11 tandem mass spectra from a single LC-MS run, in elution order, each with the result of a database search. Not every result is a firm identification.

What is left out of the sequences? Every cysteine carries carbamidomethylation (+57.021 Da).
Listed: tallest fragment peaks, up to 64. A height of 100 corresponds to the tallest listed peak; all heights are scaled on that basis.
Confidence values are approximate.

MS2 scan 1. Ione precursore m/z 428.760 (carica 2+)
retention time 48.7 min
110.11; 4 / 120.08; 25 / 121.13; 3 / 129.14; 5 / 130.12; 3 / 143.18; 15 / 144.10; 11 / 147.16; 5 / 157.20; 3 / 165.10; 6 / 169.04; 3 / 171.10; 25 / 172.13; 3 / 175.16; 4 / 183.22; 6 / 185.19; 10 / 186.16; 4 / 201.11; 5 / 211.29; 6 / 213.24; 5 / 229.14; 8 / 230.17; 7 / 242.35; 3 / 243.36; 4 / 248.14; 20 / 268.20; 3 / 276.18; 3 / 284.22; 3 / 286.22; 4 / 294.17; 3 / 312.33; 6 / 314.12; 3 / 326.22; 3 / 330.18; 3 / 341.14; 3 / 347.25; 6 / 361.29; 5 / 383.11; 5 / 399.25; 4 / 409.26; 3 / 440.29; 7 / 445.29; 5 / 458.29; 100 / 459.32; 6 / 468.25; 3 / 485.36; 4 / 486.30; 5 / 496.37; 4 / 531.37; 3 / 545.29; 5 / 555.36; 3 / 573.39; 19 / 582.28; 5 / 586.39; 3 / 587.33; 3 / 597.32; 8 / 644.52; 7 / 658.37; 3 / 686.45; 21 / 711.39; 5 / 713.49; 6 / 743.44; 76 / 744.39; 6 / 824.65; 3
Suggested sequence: LGIDPLTK
Match confidence: 99%
Molecular formula: C39H69N9O12
Cleavages seen: 7 of 7
Precursor neutral mass: 855.505 Da
Assigned peaks:
458.29	y4
743.44	y7
171.10	b2
686.45	y6
248.14	y2
573.39	y5
143.18	a2
440.29	y4-H2O
744.39	y7 iso1
459.32	y4 iso1
147.16	y1
361.29	y3
129.14	y1-H2O
496.37	b5
399.25	b4
284.22	b3
555.36	y5-H2O

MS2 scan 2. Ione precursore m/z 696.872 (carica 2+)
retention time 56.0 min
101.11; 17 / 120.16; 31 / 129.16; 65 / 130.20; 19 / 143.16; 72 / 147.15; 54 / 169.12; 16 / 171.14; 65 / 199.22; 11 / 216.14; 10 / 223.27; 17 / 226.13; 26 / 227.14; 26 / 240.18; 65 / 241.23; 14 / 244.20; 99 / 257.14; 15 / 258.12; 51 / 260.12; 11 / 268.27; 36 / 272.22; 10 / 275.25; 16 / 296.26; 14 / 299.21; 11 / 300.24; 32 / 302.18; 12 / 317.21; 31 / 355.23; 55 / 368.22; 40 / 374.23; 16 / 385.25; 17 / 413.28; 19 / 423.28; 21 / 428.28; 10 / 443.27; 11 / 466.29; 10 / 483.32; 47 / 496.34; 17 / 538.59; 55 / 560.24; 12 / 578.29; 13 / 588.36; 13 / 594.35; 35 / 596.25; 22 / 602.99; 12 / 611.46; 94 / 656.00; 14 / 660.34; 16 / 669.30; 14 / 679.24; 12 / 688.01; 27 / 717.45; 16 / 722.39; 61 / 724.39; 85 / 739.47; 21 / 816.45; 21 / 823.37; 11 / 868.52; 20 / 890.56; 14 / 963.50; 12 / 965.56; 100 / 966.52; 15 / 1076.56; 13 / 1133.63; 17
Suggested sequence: QSTLM(ox)VETLVQK
Match confidence: 65%
Also possible: QSTIM(ox)VETLVQK, probability 35%
Precursor neutral mass: 1391.729 Da
Assigned peaks (top candidate):
129.16	y1-H2O
147.15	y1
300.24	b3-NH3
317.21	b3
688.01	prec-H2O++
816.45	y7
413.28	b4-NH3
101.11	a1
717.45	y6
374.23	y3
275.25	y2
257.14	y2-H2O
1076.56	y9
588.36	y5
560.24	b5-NH3
963.50	y8
299.21	b3-H2O
199.22	b2-NH3
216.14	b2

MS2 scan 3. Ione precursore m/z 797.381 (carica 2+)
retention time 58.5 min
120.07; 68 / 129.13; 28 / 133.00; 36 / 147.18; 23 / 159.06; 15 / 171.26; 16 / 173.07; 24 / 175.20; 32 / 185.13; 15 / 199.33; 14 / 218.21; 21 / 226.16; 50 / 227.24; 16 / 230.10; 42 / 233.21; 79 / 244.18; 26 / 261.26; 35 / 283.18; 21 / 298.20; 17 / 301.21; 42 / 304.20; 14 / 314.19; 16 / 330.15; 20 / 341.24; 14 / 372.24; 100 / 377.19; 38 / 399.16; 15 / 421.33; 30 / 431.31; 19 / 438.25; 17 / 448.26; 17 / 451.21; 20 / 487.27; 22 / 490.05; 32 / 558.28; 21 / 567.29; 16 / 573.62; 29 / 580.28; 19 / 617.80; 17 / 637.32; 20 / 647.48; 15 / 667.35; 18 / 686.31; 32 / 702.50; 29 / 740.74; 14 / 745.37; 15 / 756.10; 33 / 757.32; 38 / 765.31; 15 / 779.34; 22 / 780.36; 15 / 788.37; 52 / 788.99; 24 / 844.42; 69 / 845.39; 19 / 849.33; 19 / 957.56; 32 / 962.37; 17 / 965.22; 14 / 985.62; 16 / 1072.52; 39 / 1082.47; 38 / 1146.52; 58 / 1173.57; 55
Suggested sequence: LFCTDLSAQADPQK
Match confidence: 98%
Molecular formula: C68H108N18O24S
Cleavages seen: 11 of 13
Precursor neutral mass: 1592.747 Da
Assigned peaks:
372.24	y3
233.21	a2
844.42	y8
120.07	Imm-F
1173.57	y11
788.37	prec-H2O++
1072.52	y10
757.32	y7
261.26	b2
957.56	y9
686.31	y6
421.33	b3
129.13	y1-H2O
147.18	y1
487.27	y4
558.28	y5
637.32	b5
845.39	y8 iso1
667.35	y12++

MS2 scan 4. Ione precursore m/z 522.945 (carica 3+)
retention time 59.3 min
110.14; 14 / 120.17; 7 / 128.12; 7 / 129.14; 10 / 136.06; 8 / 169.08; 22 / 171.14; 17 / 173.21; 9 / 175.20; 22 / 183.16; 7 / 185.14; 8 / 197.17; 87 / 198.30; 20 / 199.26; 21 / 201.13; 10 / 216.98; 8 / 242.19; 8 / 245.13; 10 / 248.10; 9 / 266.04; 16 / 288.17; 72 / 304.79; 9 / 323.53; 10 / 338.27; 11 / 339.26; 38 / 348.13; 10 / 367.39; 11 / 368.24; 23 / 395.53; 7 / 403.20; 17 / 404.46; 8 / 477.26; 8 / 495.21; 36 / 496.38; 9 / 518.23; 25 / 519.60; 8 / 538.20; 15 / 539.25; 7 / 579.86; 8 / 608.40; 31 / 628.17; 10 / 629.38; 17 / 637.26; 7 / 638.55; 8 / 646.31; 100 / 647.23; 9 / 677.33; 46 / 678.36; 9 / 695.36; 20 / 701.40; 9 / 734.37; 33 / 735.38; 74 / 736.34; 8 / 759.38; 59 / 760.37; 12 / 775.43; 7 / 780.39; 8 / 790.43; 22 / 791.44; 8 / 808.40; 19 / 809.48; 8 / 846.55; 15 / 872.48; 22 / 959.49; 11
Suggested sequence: HQTQLSLLQDDIR
Match confidence: 99%
Molecular formula: C66H111N21O23
Cleavages seen: 9 of 12
Precursor neutral mass: 1565.813 Da
Assigned peaks:
646.31	y5
288.17	y2
759.38	y6
677.33	b6-H2O
339.26	b6-H2O++ or a3
495.21	b4
608.40	b5
518.23	y4
872.48	y7
790.43	b7-H2O
175.20	y1 or b3-H2O++
695.36	b6
808.40	b7
403.20	y3
266.04	b2
110.14	Imm-H
760.37	y6 iso1
959.49	y8
348.13	b6++
647.23	y5 iso1
248.10	b2-H2O or b4++
304.79	b5++
678.36	b6-H2O iso1
496.38	b4 iso1
809.48	b7 iso1
477.26	b4-H2O
791.44	b7-H2O iso1

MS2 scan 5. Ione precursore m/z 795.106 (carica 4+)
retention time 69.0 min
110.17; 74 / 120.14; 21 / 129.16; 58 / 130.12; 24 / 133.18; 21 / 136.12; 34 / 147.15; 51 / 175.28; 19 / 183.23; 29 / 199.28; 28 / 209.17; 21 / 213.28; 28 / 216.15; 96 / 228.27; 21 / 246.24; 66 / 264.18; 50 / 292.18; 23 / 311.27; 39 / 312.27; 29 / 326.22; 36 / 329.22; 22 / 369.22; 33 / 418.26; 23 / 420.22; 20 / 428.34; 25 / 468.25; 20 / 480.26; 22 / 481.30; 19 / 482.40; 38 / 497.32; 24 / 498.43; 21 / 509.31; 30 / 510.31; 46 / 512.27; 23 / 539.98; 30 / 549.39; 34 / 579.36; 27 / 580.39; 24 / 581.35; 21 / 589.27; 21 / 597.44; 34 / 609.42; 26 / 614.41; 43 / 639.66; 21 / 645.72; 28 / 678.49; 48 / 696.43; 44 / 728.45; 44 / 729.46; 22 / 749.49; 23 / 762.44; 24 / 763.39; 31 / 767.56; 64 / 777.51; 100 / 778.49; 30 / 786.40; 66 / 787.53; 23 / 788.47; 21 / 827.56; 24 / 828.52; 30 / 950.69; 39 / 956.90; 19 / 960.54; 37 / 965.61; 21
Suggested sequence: CMQM(ox)AMHGVDTPIDYLNSHGTSTPVGDVK
Match confidence: 45%
Also possible: CMQMAM(ox)HGVDTPIDYLNSHGTSTPVGDVK, probability 40%
Precursor neutral mass: 3176.395 Da
Assigned peaks (top candidate):
110.17	Imm-H
246.24	y2
129.16	y1-H2O
147.15	y1
264.18	a2
614.41	y6
950.69	y18++
482.40	b8++
960.54	y10
136.12	Imm-Y
292.18	b2
418.26	y4
133.18	a1
589.27	b10++
228.27	y2-H2O
420.22	b3

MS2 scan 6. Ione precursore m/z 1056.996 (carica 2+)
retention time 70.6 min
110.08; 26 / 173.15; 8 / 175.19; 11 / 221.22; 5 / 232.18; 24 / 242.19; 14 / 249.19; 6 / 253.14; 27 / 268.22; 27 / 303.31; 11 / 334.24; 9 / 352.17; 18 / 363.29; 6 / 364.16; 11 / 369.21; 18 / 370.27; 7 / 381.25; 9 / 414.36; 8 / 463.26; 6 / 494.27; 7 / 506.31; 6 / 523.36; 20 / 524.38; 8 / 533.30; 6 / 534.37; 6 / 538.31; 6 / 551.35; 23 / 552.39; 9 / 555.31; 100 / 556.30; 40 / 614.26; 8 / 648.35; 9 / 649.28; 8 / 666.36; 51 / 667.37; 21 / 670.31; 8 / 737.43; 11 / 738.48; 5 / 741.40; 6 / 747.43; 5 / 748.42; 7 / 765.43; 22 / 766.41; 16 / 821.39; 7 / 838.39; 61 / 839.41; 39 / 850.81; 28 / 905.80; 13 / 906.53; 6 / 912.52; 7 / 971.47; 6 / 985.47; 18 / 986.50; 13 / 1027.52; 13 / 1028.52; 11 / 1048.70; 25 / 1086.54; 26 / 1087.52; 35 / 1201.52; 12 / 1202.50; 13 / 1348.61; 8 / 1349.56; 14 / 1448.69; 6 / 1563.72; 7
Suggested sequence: ATLQHDVFDTFPADWHGR
Match confidence: 99%
Molecular formula: C96H133N27O28
Cleavages seen: 15 of 17
Precursor neutral mass: 2111.977 Da
Assigned peaks:
555.31	y4
838.39	y7
666.36	b6
556.30	y4 iso1
839.41	y7 iso1
268.22	b3-H2O
110.08	Imm-H
1086.54	y9
232.18	y2
551.35	b5
765.43	b7
667.37	b6 iso1
523.36	a5
352.17	y3-NH3
985.47	y8
369.21	y3
986.50	y8 iso1
1027.52	b9
1201.52	y10
175.19	y1
737.43	a7
1028.52	b9 iso1
648.35	b6-H2O
552.39	b5 iso1
1348.61	y11
670.31	y5
414.36	b4
173.15	b2
912.52	b8
748.42	b7-NH3
821.39	y7-NH3
538.31	y4-NH3
533.30	b5-H2O
741.40	y6
747.43	b7-H2O

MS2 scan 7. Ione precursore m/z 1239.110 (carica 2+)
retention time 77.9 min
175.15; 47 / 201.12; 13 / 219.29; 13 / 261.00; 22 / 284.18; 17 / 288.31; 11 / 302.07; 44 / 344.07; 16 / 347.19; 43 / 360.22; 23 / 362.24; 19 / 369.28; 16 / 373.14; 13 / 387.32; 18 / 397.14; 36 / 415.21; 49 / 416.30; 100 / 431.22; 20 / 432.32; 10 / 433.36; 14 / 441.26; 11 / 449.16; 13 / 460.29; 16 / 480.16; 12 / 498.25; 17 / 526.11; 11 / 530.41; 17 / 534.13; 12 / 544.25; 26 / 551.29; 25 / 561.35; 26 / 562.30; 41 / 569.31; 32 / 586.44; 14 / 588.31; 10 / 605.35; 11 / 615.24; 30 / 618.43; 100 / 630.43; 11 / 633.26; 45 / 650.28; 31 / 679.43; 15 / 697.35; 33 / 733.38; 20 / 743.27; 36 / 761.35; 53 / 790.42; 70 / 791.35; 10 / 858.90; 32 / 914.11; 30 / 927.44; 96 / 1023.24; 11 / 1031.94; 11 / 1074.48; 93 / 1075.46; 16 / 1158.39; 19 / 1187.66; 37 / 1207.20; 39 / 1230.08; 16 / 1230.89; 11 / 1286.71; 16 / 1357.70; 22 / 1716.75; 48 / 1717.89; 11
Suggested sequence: AETLM(ox)AQPFDAVIFHGDSDKLR
Match confidence: 99%
Molecular formula: C109H169N29O35S
Cleavages seen: 17 of 21
Precursor neutral mass: 2476.205 Da
Assigned peaks:
416.30	y3
618.43	y5
927.44	y8
1074.48	y9
790.42	y7
761.35	b7
415.21	b4
1716.75	y15
175.15	y1
633.26	b6
302.07	b3
562.30	b5
1187.66	y10
397.14	b4-H2O
743.27	b7-H2O
858.90	y15++
615.24	b6-H2O
914.11	y16-H2O++
544.25	b5-H2O
1357.70	y12
733.38	y6
387.32	a4
284.18	b3-H2O
1230.08	prec-H2O++
1286.71	y11
1075.46	y9 iso1
679.43	y12++
201.12	b2
605.35	a6
1031.94	y18++ or b19++
1717.89	y15 iso1
288.31	y2
791.35	y7 iso1

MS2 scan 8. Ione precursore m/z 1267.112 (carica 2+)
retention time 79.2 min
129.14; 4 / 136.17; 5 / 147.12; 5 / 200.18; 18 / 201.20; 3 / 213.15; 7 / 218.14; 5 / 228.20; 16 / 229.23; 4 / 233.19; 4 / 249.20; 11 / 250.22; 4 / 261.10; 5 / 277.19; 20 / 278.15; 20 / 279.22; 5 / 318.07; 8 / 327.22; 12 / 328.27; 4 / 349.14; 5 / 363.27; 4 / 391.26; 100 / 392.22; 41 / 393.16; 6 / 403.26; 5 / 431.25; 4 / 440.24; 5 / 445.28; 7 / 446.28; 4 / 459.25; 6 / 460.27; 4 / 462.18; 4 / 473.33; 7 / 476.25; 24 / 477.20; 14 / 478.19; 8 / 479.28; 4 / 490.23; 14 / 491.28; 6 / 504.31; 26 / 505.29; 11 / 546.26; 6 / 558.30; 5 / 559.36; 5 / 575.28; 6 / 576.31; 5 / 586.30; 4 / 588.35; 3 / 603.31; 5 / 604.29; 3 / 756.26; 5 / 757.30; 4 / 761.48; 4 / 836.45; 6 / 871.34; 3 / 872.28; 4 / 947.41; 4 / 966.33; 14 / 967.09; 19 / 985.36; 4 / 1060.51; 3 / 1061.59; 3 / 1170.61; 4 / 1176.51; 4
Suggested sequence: LYNIVPYGIDESGKIDYDEMAK
Match confidence: 90%
Molecular formula: C114H173N25O38S
Cleavages seen: 9 of 21
Precursor neutral mass: 2532.209 Da
Assigned peaks:
391.26	b3
504.31	b4
476.25	a4
277.19	b2
200.18	y2-H2O
966.33	y17++ or y8-H2O
505.29	b4 iso1
249.20	a2
136.17	Imm-Y
603.31	b5
349.14	y3
756.26	y6
218.14	y2
147.12	y1
586.30	b5-NH3
129.14	y1-H2O
363.27	a3
871.34	y7

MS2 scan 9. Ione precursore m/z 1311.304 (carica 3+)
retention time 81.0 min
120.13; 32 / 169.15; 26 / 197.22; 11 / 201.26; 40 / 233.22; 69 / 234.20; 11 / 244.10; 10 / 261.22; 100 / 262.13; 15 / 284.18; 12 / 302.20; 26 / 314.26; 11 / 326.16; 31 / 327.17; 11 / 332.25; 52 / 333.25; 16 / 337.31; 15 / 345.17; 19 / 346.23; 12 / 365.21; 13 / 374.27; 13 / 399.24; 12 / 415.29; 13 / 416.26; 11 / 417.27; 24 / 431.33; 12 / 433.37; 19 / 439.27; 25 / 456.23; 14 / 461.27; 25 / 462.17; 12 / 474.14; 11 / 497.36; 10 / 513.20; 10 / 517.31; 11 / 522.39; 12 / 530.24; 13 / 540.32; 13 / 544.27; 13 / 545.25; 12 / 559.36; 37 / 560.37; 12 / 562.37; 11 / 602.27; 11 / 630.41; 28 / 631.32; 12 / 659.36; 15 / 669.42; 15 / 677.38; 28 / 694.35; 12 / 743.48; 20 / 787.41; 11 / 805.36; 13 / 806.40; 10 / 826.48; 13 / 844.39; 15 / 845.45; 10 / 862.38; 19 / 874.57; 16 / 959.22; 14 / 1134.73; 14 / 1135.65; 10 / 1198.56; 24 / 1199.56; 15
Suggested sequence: FLAETDQGPVPVEITEVEDDHVVVDGNHM(ox)LAGQNLK
Match confidence: 90%
Molecular formula: C170H267N45O60S
Cleavages seen: 13 of 35
Precursor neutral mass: 3930.890 Da
Assigned peaks:
261.22	b2
233.22	a2
332.25	b3
559.36	y5
120.13	Imm-F
630.41	y6
677.38	b6
461.27	b4
1198.56	y11
743.48	y7
862.38	b8
874.57	y16++
659.36	b6-H2O
1199.56	y11 iso1
844.39	b8-H2O
374.27	y3
544.27	b5-H2O
805.36	b7
560.37	y5 iso1
631.32	y6 iso1
562.37	b5
314.26	b3-H2O
787.41	b7-H2O
845.45	b8-H2O iso1

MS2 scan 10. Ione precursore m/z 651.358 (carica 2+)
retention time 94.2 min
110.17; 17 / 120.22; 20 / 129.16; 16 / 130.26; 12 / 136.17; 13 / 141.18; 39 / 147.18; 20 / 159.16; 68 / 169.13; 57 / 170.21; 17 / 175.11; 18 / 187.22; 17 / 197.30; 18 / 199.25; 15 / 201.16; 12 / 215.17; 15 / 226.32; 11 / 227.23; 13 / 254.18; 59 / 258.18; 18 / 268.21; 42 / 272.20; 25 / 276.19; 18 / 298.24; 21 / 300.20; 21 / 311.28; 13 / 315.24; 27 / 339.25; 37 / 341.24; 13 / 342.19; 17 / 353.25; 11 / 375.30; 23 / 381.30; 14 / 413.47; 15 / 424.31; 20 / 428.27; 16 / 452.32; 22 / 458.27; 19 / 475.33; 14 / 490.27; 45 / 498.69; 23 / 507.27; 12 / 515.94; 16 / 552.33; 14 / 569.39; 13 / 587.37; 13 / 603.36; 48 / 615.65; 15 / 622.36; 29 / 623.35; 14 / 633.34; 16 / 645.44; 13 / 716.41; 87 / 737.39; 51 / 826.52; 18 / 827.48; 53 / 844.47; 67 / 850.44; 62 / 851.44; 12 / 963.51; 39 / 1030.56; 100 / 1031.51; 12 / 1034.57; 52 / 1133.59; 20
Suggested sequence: GTIWQLLDVEK
Match confidence: 99%
Molecular formula: C60H96N14O18
Cleavages seen: 8 of 10
Precursor neutral mass: 1300.701 Da
Assigned peaks:
1030.56	y8
716.41	y6
844.47	y7
254.18	b3-H2O
827.48	y7-NH3
603.36	y5
490.27	y4
141.18	b2-H2O
272.20	b3
375.30	y3
147.18	y1
458.27	b4
276.19	y2
826.52	y7-H2O
258.18	y2-H2O
129.16	y1-H2O
515.94	y8++
569.39	b5-NH3
1031.51	y8 iso1

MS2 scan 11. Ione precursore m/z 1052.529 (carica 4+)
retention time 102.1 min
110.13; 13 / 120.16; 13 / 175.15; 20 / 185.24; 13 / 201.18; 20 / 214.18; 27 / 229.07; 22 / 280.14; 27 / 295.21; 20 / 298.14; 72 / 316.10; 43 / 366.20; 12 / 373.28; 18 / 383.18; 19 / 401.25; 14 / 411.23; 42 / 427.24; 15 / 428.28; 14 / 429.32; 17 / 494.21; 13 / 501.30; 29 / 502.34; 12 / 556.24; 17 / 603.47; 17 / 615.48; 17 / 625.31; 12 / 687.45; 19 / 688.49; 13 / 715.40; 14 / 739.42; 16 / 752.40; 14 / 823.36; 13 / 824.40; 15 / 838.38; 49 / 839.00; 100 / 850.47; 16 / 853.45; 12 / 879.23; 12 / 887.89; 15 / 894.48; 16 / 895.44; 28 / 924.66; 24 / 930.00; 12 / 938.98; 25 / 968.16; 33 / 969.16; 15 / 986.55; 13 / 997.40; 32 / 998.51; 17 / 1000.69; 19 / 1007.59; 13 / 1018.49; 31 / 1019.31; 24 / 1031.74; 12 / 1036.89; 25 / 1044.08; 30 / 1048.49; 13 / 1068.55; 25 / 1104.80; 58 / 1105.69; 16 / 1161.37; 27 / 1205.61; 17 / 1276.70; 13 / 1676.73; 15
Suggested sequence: FM(ox)AQMLTHISGDKPVTILTATSGDTGAAVAHAFYGLENVR
Match confidence: 50%
Also possible: FM(ox)AQMLTHLSGDKPVTILTATSGDTGAAVAHAFYGLENVR, probability 50%
Precursor neutral mass: 4206.087 Da
Assigned peaks (top candidate):
1104.80	y22++
838.38	y16++
316.10	y5++
968.16	y19++
997.40	y8
1018.49	y20++
1161.37	y23++
1068.55	y9
924.66	y18++
295.21	b2
175.15	y1
687.45	y6
1000.69	b18++
1205.61	y10
998.51	y8 iso1
603.47	y10++
850.47	y7
110.13	Imm-H
494.21	b4
1276.70	y11
120.16	Imm-F
366.20	b3
625.31	b5

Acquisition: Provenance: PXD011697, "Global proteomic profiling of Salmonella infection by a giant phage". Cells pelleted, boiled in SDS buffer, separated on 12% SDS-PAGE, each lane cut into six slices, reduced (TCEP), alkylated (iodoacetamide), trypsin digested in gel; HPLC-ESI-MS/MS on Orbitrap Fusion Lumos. Experimental condition: organism: Salmonella enterica serovar Typhimurium; material: cells; medium: M9CA medium with glucose. The protease used was trypsin. Run on Orbitrap Fusion Lumos. Expect fragment mass errors of up to 0.5 m/z.